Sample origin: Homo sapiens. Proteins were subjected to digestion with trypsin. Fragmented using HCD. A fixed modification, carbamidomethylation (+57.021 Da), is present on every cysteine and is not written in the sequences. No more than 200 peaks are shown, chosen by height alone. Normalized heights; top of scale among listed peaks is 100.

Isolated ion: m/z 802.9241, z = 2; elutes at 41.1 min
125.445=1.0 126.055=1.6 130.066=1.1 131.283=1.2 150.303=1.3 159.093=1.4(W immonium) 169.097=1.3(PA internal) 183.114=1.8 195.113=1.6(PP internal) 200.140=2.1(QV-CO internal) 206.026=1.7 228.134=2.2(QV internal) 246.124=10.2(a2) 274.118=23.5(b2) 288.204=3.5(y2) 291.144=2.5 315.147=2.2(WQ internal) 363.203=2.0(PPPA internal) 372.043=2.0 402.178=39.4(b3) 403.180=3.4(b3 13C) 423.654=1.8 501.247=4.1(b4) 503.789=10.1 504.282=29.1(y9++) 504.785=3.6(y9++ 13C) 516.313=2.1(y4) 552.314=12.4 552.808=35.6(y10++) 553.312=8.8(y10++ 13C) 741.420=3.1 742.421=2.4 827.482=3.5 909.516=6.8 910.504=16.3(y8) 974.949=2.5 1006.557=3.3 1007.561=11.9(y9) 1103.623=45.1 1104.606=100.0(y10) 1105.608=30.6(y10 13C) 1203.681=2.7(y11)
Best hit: SWQVPPPAPEVQ[Deamidated]IR
Estimated confidence: 99%
Molecular formula: C74H113N19O21 | Bond coverage: 7 of 13 | Protein's organism: Homo sapiens | Measured neutral mass: 1603.834 Da